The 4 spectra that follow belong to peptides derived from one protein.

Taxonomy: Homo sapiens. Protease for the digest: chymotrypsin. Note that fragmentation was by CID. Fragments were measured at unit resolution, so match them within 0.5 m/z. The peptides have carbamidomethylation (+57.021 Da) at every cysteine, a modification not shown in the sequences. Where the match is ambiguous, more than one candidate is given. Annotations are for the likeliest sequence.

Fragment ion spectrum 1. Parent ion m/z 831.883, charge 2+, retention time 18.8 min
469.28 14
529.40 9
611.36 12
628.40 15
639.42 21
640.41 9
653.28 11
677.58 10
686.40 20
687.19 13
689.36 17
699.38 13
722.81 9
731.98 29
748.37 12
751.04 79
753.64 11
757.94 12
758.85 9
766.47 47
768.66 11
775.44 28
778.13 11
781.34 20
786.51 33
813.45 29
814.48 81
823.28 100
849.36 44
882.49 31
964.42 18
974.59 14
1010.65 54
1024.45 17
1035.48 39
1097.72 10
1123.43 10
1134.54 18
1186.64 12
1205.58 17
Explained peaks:
- b5, 529.40
- b6-NH3, 611.36
- b6, 628.40
- b7, 699.38
- y14++, 731.98
- y7, 748.37
- b14++, 751.04
- b8, 814.48
- precursor-H2O++, 823.28
- y8, 849.36
- y9, 964.42
- y10, 1035.48
- y11, 1134.54
- b11, 1186.64
- y12, 1205.58
Leading candidate: AEEKAVADTRDQADGS (confident)

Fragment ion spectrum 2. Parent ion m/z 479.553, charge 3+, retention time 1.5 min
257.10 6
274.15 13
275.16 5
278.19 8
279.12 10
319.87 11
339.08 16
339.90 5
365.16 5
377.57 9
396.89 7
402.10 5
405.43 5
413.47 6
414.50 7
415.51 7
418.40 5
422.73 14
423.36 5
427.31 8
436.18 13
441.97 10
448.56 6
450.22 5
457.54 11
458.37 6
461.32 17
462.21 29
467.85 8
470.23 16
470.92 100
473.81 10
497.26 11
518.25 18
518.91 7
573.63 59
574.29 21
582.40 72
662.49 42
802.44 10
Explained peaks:
- b2, 274.15
- y6++, 339.08
- y7++, 396.89
- b3, 402.10
- y12+++, 441.97
- y10++, 518.25
- y11++, 582.40
- y12++, 662.49
Leading candidate: LCQAGDDSNSNKK (confident)

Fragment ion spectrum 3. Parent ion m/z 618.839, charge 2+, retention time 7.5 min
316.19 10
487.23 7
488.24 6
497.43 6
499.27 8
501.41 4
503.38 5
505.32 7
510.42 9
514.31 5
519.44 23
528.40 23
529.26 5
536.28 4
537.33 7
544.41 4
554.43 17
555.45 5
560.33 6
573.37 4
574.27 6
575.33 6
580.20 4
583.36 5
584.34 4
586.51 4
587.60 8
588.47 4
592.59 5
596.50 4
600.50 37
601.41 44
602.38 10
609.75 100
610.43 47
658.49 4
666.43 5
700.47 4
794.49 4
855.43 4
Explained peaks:
- y4, 510.42
- b9-H2O++, 519.44
- b9++, 528.40
- y9++ or b5-NH3, 554.43
- precursor-H2O++, 609.75
- y5, 666.43
- y6, 794.49
- b7, 855.43
Leading candidate: ENAQKRKSLY (confident)

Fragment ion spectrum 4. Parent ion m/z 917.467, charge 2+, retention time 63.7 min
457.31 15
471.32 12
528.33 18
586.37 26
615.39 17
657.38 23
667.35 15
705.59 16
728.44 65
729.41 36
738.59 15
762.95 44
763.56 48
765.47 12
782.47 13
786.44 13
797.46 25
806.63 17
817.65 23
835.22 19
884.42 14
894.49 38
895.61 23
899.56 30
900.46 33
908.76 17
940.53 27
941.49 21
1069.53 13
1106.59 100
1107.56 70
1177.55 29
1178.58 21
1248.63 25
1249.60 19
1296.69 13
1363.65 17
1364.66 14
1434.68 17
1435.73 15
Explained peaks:
- b5, 471.32
- b6, 586.37
- b7, 657.38
- b14++, 705.59
- b8, 728.44
- b8 iso1, 729.41
- b15++, 762.95
- y7, 765.47
- a9 or b16-H2O++, 797.46
- b16++, 806.63
- y16++, 817.65
- y8, 894.49
- y8 iso1, 895.61
- precursor-H2O++, 908.76
- b10, 940.53
- b11, 1069.53
- y10, 1106.59
- y10 iso1, 1107.56
- y11, 1177.55
- y11 iso1, 1178.58
- y12, 1248.63
- y12 iso1, 1249.60
- b13, 1296.69
- y13, 1363.65
- y13 iso1, 1364.66
- y14, 1434.68
- y14 iso1, 1435.73
Leading candidate: SLAKADAAPDEKVLDSGF (confident)

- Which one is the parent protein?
  Polymeric immunoglobulin receptor (PIGR, P01833).

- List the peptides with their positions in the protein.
  ENAQKRKSLY (157-166), LCQAGDDSNSNKK (219-231), SLAKADAAPDEKVLDSGF (574-591), AEEKAVADTRDQADGS (606-621).

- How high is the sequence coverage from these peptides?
  57 of 764 amino acid residues (7%).